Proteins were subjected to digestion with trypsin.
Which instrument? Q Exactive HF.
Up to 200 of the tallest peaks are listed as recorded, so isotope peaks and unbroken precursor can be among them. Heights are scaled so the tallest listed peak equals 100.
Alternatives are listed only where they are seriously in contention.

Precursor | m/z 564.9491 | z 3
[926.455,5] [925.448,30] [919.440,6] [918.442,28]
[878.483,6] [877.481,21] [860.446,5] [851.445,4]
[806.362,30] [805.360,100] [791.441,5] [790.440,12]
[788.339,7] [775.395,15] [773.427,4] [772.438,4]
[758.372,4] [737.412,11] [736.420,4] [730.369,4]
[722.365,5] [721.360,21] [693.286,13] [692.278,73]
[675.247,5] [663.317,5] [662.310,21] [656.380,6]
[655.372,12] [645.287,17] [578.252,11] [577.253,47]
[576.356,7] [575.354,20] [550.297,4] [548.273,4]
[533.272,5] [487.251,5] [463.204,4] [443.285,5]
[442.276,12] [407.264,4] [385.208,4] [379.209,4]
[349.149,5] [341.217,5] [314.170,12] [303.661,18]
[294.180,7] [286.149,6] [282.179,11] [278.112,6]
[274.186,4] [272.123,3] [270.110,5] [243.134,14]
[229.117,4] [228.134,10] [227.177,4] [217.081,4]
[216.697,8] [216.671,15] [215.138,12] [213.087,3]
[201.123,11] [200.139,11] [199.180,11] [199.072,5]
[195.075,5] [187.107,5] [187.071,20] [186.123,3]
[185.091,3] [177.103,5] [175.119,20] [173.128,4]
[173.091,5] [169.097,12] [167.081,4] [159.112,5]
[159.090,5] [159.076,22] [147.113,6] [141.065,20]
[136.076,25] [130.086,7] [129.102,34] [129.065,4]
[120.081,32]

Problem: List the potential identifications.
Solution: IEAAYNLLLDNC[Carbamidomethyl]QR
Certainty: 0.99

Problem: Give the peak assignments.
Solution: 136.076 imm. Y | 175.119 y1 | 199.180 internal-LL-CO | 200.139 internal-NL-CO | 201.123 internal-LD-CO | 215.138 a2 | 227.177 internal-LL | 228.134 internal-NL | 229.117 internal-LD | 243.134 b2 | 272.123 internal-EAA | 278.112 internal-YN | 286.149 y2-NH3 | 314.170 b3 | 341.217 internal-NLL | 349.149 internal-AYN | 385.208 b4 | 463.204 y3 | 548.273 b5 | 577.253 y4 | 578.252 y4 isotope | 645.287 b6-NH3 | 662.310 b6 | 663.317 b6 isotope | 675.247 y5-NH3 | 692.278 y5 | 693.286 y5 isotope | 758.372 b7-NH3 | 775.395 b7 | 788.339 y6-NH3 | 805.360 y6 | 806.362 y6 isotope | 918.442 y7 | 919.440 y7 isotope
Probable second peptide in the scan: GELDTANISNTPALFK (3+, m/z 564.29): 147.113 y1 | 187.071 b2 | 294.180 y2 | 407.264 y3 | 575.354 y5 | 790.440 y7 | 877.481 y8